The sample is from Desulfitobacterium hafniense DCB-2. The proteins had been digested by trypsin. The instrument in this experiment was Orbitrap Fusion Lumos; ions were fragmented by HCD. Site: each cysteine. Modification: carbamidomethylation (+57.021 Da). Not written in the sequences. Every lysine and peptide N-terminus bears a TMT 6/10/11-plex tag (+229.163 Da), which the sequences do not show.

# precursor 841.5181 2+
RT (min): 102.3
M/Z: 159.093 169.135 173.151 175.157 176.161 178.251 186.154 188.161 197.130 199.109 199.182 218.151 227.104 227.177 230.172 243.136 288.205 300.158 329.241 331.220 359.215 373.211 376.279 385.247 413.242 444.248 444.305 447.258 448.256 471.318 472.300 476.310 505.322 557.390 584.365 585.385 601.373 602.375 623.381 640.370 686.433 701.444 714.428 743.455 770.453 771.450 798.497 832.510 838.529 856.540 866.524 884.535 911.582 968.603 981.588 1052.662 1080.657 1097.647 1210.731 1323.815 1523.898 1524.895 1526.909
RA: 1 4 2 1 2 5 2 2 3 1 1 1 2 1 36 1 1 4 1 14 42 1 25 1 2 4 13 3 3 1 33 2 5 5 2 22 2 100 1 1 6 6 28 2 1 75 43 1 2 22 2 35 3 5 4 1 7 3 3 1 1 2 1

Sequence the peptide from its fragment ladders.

The neutral mass is 1681.022 Da for the 2+ precursor at m/z 841.5181.

With water plus a proton (19.018) as the starting point, the y ladder from the C-terminus reads:
y1 376.279: +357.261 = K(+229.16)
y2 505.322: +129.043 = E
y3 602.375: +97.053 = P
y4 701.444: +99.069 = V
y5 798.497: +97.053 = P
y6 911.582: +113.085 = L/I
y7 968.603: +57.021 = G
y8 1097.647: +129.044 = E
y9 1210.731: +113.084 = L/I
y10 1323.815: +113.084 = L/I
From the final y ion to the full peptide (MH+): 358.21 = E with the terminal +229.16

b ions read from the N-terminal end; the starting point is a proton (1.007):
b1 359.215: +358.208 = E with the terminal +229.16
b2 472.300: +113.085 = L/I
b3 585.385: +113.085 = L/I
b4 714.428: +129.043 = E
b5 771.450: +57.022 = G
b6 884.535: +113.085 = L/I
b7 981.588: +97.053 = P
b8 1080.657: +99.069 = V
From: last b ion; to: whole peptide (MH+ - H2O); difference: 583.36 = a stretch of undetermined residues

The matching sequence is EILEGIPVPEK, which has a calculated mass of 1681.007 Da. Note that the steps do not separate L from I.

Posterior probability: 99%
Matched peaks:
int. PV-CO	169.135
int. PV	197.130
int. PE-CO	199.109
int. IL-CO	199.182
int. PE	227.104
int. IL	227.177
intact tag	230.172
int. LE	243.136
int. LEG	300.158
a1	331.220
b1	359.215
y1	376.279
int. ILEG	413.242
a2	444.305
b2	472.300
y2	505.322
a3	557.390
y3-H2O	584.365
b3	585.385
y3	602.375
a4	686.433
y4	701.444
b4	714.428
a5	743.455
b5	771.450
y5	798.497
p-H2O^2	832.510
a6	856.540
b6-H2O	866.524
b6	884.535
y6	911.582
y7	968.603
b7	981.588
a8	1052.662
b8	1080.657
y8	1097.647
y9	1210.731
y10	1323.815